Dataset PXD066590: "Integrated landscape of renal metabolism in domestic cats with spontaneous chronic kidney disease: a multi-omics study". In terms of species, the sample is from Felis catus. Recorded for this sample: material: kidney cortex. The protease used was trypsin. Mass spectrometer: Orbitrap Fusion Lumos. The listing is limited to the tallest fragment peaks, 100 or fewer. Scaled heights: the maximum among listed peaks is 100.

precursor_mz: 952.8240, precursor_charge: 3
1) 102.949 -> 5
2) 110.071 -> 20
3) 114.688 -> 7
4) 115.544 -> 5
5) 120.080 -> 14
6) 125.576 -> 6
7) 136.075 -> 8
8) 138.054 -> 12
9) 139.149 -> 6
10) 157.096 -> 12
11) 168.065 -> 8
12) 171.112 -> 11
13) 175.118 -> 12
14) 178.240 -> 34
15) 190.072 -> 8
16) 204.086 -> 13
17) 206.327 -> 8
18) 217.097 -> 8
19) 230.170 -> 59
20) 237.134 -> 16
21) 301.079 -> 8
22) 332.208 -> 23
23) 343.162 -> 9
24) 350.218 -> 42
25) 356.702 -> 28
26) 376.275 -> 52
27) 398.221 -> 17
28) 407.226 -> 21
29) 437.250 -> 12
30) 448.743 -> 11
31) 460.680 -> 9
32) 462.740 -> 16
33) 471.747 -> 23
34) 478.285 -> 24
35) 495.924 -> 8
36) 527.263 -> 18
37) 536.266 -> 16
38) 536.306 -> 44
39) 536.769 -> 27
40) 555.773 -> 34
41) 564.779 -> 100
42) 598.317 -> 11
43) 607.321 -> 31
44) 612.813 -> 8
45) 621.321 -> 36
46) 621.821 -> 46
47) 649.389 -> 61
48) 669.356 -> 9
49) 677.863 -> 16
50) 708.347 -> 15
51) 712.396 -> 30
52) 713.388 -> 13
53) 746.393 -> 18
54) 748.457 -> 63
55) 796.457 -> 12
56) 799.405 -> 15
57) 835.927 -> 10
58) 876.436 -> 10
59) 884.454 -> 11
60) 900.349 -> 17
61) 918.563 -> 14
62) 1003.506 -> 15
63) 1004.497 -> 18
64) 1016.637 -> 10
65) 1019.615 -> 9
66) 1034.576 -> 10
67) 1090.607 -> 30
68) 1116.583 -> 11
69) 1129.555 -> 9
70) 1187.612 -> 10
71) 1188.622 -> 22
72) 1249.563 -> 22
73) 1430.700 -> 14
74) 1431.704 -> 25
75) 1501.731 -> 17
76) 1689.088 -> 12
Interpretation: HVIPM[Oxidation]NPNTNDLFSAVGDGIVLC[Carbamidomethyl]K[TMT6plex]
Estimated confidence: 85%
Modified residues: oxidation on M5, carbamidomethylation on C23 and a TMT 6/10/11-plex tag on K24
Calculated mass: 2855.4513 Da
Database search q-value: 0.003
Source protein: Lymphocyte cytosolic protein 1 (LCP1, A0ABI7ZKA3)
Location: 266-289
Protein's organism: Felis catus
Measured neutral mass: 2855.450 Da
Residues whose order the peaks leave open: H1-V2, P4-N6, P7-D11, L12-V16, G17-D18, G19-I20
Annotation: 110.071 -> imm(H), 120.080 -> imm(F), 230.170 -> intact tag, 237.134 -> b2, 332.208 -> b3-H2O, 343.162 -> NDL internal, 350.218 -> b3, 376.275 -> y1, 536.306 -> y2, 649.389 -> y3, 708.347 -> b6, 748.457 -> y4, 918.563 -> y6, 1090.607 -> y8, 1249.563 -> b11